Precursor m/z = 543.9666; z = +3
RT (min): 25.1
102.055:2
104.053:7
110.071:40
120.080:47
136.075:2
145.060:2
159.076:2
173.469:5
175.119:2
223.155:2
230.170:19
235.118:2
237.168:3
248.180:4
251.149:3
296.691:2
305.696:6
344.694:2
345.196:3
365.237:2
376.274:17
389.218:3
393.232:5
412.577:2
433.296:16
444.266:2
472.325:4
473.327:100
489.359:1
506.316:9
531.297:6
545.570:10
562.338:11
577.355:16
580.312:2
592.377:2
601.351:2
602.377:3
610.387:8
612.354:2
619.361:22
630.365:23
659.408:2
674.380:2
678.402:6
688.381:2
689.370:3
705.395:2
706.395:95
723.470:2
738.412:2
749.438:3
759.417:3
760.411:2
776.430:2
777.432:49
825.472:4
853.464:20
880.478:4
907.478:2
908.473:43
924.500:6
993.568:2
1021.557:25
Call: [+229.1629]-YLAEFASGE[+57.0215]K[+229.1629]
Estimated probability: 0.90
Alternative assignments: nothing close
Modifications: a TMT 6/10/11-plex tag on the N-terminus, carbamidomethylation on E9 and a TMT 6/10/11-plex tag on K10
Elemental formula: C69[13C]8H118N14[15N]2O22
Explained intensity: 50%
Bonds covered: 9 of 9
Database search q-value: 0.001
Source protein: 14-3-3 domain-containing protein (CTHT_0054160, G0SBN0)
Order taken from the database: none
Marked peaks:
y1: 376.274
y2: 562.338
y3: 619.361
y5: 777.432
y5(2+): 389.218
b1: 393.232
b2: 506.316
b3: 577.355
b4: 706.395
b5: 853.464
b6: 924.500
y3-H2O: 601.351
y4-NH3: 689.370
y4-H2O(2+): 344.694
y5-H2O: 759.417
y6-NH3: 907.478
b4-H2O: 688.381
a1: 365.237
a4: 678.402
a5: 825.472
SG internal: 145.060
AS internal: 159.076
E immonium: 102.055
F immonium: 120.080
Y immonium: 136.075
tag ion: 230.170

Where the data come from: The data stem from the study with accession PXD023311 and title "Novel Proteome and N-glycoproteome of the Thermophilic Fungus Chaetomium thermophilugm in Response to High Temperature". Sampled organism(s): Thermochaetoides thermophila. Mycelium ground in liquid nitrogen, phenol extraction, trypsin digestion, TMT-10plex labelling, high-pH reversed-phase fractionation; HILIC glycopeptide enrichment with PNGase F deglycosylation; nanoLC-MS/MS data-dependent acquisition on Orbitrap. Conditions of this sample: strain: CGMCC 3.17990; material: mycelium; medium: CCM medium; time: 3 days growth; temperature: 30, 50 and 55 °C mixed in one TMT set; fraction: 18. Digestion protease: trypsin. Instrument and fragmentation method: Q Exactive Plus, HCD.